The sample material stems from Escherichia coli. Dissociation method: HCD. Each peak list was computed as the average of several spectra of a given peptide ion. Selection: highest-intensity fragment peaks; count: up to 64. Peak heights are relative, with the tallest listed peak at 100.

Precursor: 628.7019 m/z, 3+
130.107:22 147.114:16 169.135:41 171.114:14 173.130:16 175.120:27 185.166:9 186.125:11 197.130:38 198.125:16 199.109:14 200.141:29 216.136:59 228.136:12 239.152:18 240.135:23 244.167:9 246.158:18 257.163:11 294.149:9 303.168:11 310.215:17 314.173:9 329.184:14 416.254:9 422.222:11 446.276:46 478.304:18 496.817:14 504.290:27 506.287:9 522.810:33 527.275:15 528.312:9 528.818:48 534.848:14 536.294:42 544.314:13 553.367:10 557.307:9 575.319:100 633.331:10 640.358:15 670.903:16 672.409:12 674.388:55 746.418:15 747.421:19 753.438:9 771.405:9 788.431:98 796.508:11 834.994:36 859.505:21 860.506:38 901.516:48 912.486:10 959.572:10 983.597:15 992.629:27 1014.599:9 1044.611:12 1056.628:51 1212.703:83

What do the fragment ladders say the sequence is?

Neutral precursor mass: 1883.084 Da, from m/z 628.7019 at charge 3+.

Reading the y ions from the C-terminus, with water plus a proton (19.018) as the start:
y1 175.120: +156.102 = R
y2 246.158: +71.038 = A
y4 446.276: +200.118 = possibly L/I + S, or T + V (order not shown)
y5 575.319: +129.043 = E
y6 674.388: +99.069 = V
y7 788.431: +114.043 = N
y8 901.516: +113.085 = L/I
y9 1014.599: +113.083 = L/I
y11 1212.703: +198.104 = possibly P + T (order not shown)
Final y -> MH+: 671.39 = an unresolved gap

b series, read from the N-terminus, starting from a proton (1.007):
b2 216.136: +215.129 = possibly K + S (order not shown)
b3 303.168: +87.032 = S
b4 416.254: +113.086 = L/I
b5 544.314: +128.060 = Q
b6 672.409: +128.095 = K
b 983.597: +311.188 = an unresolved gap

Reading, N- to C-terminus: [gap 215.129]SLQK[gap 198.104]LLNVE[gap 200.118]AR (unresolved stretches are given as masses). Each L may be isoleucine.

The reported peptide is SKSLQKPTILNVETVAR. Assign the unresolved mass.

SK accounts for the 215.129 gap (calc. 215.127).
PT accounts for the 198.104 gap (calc. 198.100).
TV accounts for the 200.118 gap (calc. 200.116).
Calculated mass 1883.084 Da; observed 1883.084 Da.

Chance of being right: 99%
Peaks accounted for: 171.114 -> int. VA, 175.120 -> y1, 198.125 -> b2-18, 199.109 -> b2-17, 200.141 -> int. LN-28, 216.136 -> b2, 228.136 -> int. LN, 246.158 -> y2, 257.163 -> int. QK, 303.168 -> b3, 329.184 -> y6-17(2+), 416.254 -> b4, 446.276 -> y4, 544.314 -> b5, 557.307 -> y5-18, 575.319 -> y5, 670.903 -> y12(2+), 672.409 -> b6, 674.388 -> y6, 771.405 -> y7-17, 788.431 -> y7, 834.994 -> y15(2+), 901.516 -> y8, 983.597 -> b9, 1014.599 -> y9, 1212.703 -> y11